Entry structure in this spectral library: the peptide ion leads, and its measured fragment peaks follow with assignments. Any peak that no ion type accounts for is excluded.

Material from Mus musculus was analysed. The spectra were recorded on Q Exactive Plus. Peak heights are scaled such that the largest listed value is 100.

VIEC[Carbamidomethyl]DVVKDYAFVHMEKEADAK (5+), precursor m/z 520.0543
185.164, 100 a2
187.107, 9 DV-CO internal
200.139, 8 y2-H2O
201.122, 4 y2-NH3
213.159, 19 b2
215.103, 7 DV internal
215.138, 18 IE-CO internal
218.149, 75 y2
228.169, 5 VK internal
237.134, 4 VH internal
243.133, 10 IE internal
244.128, 4 KD internal
272.068, 14 EC[Carbamidomethyl]-H2O internal
276.063, 8 C[Carbamidomethyl]D internal
290.078, 5 EC[Carbamidomethyl] internal
333.175, 5 y3
343.195, 5 VKD internal
350.132, 5 DYA internal
375.132, 10 C[Carbamidomethyl]DV internal
384.201, 4 FVH internal
387.095, 32 EC[Carbamidomethyl]D-H2O internal
404.212, 8 y4
405.107, 6 EC[Carbamidomethyl]D internal
461.221, 3 y8^2+
478.229, 3 KDYA internal
504.174, 5 EC[Carbamidomethyl]DV internal
515.244, 3 y5-H2O
533.254, 8 y5
559.273, 4 b14^3+
579.283, 12 y10^2+
594.620, 8 y15^3+
594.954, 10 y15^3+ M+1
627.644, 10 y16^3+
652.816, 21 y11^2+
660.662, 4 y17^3+
661.349, 10 y6
688.334, 22 y12^2+
699.006, 14 y18^3+
752.351, 16 y19^3+
772.377, 4 y7-H2O
790.386, 16 y7
795.361, 13 y20^3+
827.379, 25 y14^2+
882.426, 4 y15-H2O^2+
891.428, 15 y15^2+
921.431, 27 y8
940.960, 9 y16^2+
1157.557, 5 y10
How sure: near certain, 99%

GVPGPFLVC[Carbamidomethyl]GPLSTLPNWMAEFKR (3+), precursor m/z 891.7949
358.211, 3 PFL internal
398.181, 4 PNW internal
399.202, 8 PGPF internal
428.197, 4 C[Carbamidomethyl]GPL internal
450.282, 5 y3
512.287, 19 PGPFL internal
541.264, 3 y8^2+
579.326, 4 y4
581.280, 6 y9-NH3^2+
589.792, 37 y9^2+
611.355, 28 PGPFLV internal
646.332, 4 y10^2+
650.362, 15 y5
781.402, 17 y6
839.766, 4 y22^3+
873.955, 4 y15^2+
953.968, 6 y16^2+
967.480, 15 y7
1003.507, 4 y17^2+
1064.486, 4 y8-NH3
1124.559, 6 y19-H2O^2+
1125.059, 11 y19-NH3^2+
1161.549, 9 y9-NH3
1178.577, 100 y9
1259.152, 5 y22^2+
1291.660, 7 y10
1392.713, 6 y11
1479.746, 6 y12
1746.901, 3 y15
1906.935, 3 y16
How sure: near certain, 99%

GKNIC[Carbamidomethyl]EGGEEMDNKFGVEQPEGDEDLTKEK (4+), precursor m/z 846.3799
240.097, 7 EQ-H2O internal
258.108, 6 EQ internal
276.154, 6 y2
300.165, 10 b3
385.255, 5 a4
404.249, 10 y3
413.250, 11 b4
458.259, 7 DLTK internal
505.298, 11 y4
517.754, 11 y9^2+
537.732, 7 b10^2+
573.276, 8 b5
618.381, 9 y5
621.793, 8 y11-H2O^2+
630.799, 84 y11^2+
685.823, 5 y12-H2O^2+
686.316, 19 y12-NH3^2+
702.319, 13 b6
733.415, 12 y6
742.323, 6 b7-NH3
759.350, 9 b7
837.383, 12 y15^2+
855.366, 12 b15^2+
862.446, 17 y7
883.876, 15 b16^2+
902.425, 6 y16-NH3^2+
910.930, 8 y16^2+
924.897, 7 b17-NH3^2+
933.399, 20 b17^2+
945.400, 12 b9
977.475, 9 y8
988.909, 5 b18-H2O^2+
997.930, 30 b18^2+
1016.487, 7 y9-H2O
1034.496, 57 y9
1053.454, 10 b19-NH3^2+
1061.958, 30 b19^2+
1074.443, 17 b10
1145.548, 8 y10-H2O
1146.536, 5 y10-H2O M+1
1163.537, 16 y10
1242.588, 7 y11-H2O
1260.594, 100 y11
1320.501, 12 b12
1371.624, 6 y12-NH3
How sure: near certain, 99%

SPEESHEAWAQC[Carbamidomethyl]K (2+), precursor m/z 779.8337
110.071, 11 imm H
129.102, 100 y1-H2O
130.086, 14 y1-NH3
133.043, 10 imm C(cam)
147.112, 26 y1
157.097, 27 a2
185.091, 27 b2
289.132, 9 y2-H2O
296.123, 15 b3-H2O
307.142, 67 y2
314.133, 20 b3
417.188, 10 y3-H2O
418.174, 16 y3-NH3
435.199, 14 y3
443.175, 14 b4
506.237, 33 y4
667.271, 9 b6
692.312, 20 y5
736.310, 23 y12^2+
763.353, 26 y6
770.816, 10 parent-H2O^2+
796.307, 18 b7
867.342, 25 b8
892.395, 28 y7
1029.455, 24 y8
1053.419, 20 b9
1116.486, 24 y9
1124.458, 21 b10
1245.531, 15 y10
1252.508, 16 b11
1374.569, 13 y11
How sure: near certain, 99%

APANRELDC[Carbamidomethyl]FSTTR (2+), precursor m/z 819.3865
120.080, 8 imm F
141.102, 34 a2
158.091, 9 y1-NH3
169.096, 32 b2
175.118, 53 y1
240.132, 13 b3
259.138, 10 y2-NH3
276.164, 5 y2
510.270, 8 b5
611.309, 7 y5
699.819, 8 y11^2+
735.340, 12 y12^2+
752.395, 7 b7
771.342, 100 y6
775.351, 12 y13-NH3^2+
810.379, 93 parent-H2O^2+
867.426, 85 b8
886.361, 11 y7
999.441, 7 y8
1128.490, 16 y9
1261.553, 7 b11
1284.608, 22 y10
1381.603, 5 y11-NH3
1452.628, 7 y12-NH3
1463.641, 7 b13
How sure: near certain, 99%